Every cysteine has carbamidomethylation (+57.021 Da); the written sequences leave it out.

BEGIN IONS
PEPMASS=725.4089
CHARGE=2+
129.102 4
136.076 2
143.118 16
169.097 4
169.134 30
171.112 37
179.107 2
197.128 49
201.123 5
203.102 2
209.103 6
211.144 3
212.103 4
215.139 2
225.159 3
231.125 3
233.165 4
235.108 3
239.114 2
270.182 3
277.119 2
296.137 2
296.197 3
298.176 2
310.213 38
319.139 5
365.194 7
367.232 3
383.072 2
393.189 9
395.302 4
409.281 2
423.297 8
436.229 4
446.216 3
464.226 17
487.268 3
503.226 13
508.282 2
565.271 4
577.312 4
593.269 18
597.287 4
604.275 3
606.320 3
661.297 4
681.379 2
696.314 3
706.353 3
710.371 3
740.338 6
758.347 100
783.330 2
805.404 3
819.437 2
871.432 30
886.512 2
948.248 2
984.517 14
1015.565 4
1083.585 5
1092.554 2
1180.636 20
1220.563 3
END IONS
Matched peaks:
  503.226 y4
  604.275 y5 +T
  661.297 y6 +G
  758.347 y7 +P
  871.432 y8 +L
  984.517 y9 +I
  1083.585 y10 +V
  1180.636 y11 +P
  171.112 b2 +AV
  270.182 b3 +V
  367.232 b4 +P
  277.119 y2-18
  740.338 y7-18
  143.118 a2
  169.134 int VP-28
  197.128 int VP
  209.103 int HA
  211.144 int LP
  239.114 int TH
  296.137 int GTH
  296.197 int VVP
  310.213 int PVI
  393.189 int PGTH
  409.281 int VPVI
  423.297 int PVIL
  464.226 int PGTHA
  593.269 int PGTHAE
Candidate: AVVPVILPGTHAEF (secure)
PTMs: none | Chemical formula: C69H108N16O18 | Precursor error: +0.3 ppm | Share of listed intensity explained: 79% | Cleavages seen: 9 of 13 | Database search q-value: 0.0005 | Protein match: Reticulon-4-interacting protein 1, mitochondrial (rad-8, Q4W4Z2) | Protein positions: 116-129 | Neutral mass: 1448.803 Da | Cleavage: one end was not made by the enzyme

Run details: Organism(s): Caenorhabditis elegans. Sample conditions: strain: syp-4::ha(ie29); gfp::cosa-1(meIs8); genotype: HA-tagged SYP-4, GFP-tagged COSA-1; material: meiotic nuclei from germline; time: young adult (48 hours after L1); medium: peptone-enriched nematode growth medium with E. coli OP50; treatment: bait: anti-HA antibody (SYP-4::HA); extract: anti-HA immunoprecipitation, in-gel digestion. Digestion was done with chymotrypsin.